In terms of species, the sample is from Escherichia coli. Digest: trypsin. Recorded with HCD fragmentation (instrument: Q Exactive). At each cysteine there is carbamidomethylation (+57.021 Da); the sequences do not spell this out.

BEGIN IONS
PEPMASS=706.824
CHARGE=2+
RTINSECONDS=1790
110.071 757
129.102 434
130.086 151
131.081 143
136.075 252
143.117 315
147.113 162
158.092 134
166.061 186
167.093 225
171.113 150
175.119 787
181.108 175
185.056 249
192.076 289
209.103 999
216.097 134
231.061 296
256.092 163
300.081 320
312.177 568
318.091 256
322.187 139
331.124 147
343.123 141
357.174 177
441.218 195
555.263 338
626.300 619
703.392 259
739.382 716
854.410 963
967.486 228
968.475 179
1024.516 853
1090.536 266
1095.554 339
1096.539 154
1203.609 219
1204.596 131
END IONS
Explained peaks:
  110.071 immonium H
  143.117 int GL-CO
  158.092 y1-NH3
  171.113 int GL
  175.119 y1
  216.097 int SAG
  231.061 b2
  300.081 b3-H2O
  312.177 y2
  318.091 b3
  331.124 int N[+0.9840]SAG
  357.174 int AGLD
  441.218 y3
  555.263 y4
  626.300 y5
  739.382 y6
  854.410 y7
  967.486 y8
  1024.516 y9
  1095.554 y10
Peptide call: DN[+0.9840]SAGLDLANEHR
Estimated probability: 98%
Elemental formula: C56H89N19O24
Monoisotopic mass: 1411.6328 Da
Share of listed intensity explained: 63%
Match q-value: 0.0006
Protein match: Bifunctional protein PutA (putA, P09546)
Position in protein: 617-629
Species: Escherichia coli